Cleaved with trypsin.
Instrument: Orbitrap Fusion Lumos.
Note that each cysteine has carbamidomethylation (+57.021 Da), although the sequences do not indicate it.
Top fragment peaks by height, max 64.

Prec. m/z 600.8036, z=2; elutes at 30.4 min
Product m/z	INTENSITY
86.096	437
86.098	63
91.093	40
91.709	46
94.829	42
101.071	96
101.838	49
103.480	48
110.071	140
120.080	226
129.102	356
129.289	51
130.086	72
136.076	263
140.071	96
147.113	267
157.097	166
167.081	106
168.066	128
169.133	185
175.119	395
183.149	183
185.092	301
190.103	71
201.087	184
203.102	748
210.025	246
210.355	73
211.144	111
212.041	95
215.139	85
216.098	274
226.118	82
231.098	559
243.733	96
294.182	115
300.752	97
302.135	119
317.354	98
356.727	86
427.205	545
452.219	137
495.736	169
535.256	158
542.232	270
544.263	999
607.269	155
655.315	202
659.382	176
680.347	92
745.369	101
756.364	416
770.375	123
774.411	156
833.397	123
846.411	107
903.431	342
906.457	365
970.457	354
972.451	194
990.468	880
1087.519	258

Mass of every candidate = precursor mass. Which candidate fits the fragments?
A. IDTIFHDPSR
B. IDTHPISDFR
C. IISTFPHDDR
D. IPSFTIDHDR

D, sequence IPSFTIDHDR. Matched b and y fragment ions: 3 for A, 3 for B, 5 for C and 14 for D.

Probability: 0.99
Identified fragments:
544.263,y9^2+
990.468,y8
427.205,y3
86.096,immonium L/I
756.364,y6
175.119,y1
903.431,y7
185.092,int PS
542.232,y4
1087.519,y9
120.080,immonium F
655.315,y5
972.451,y8-H2O
183.149,a2
659.382,b6
495.736,y8^2+
157.097,int PS-CO
535.256,y9-H2O^2+
774.411,b7
110.071,immonium H
452.219,y7^2+
211.144,b2
167.081,int PS-H2O
215.139,int TI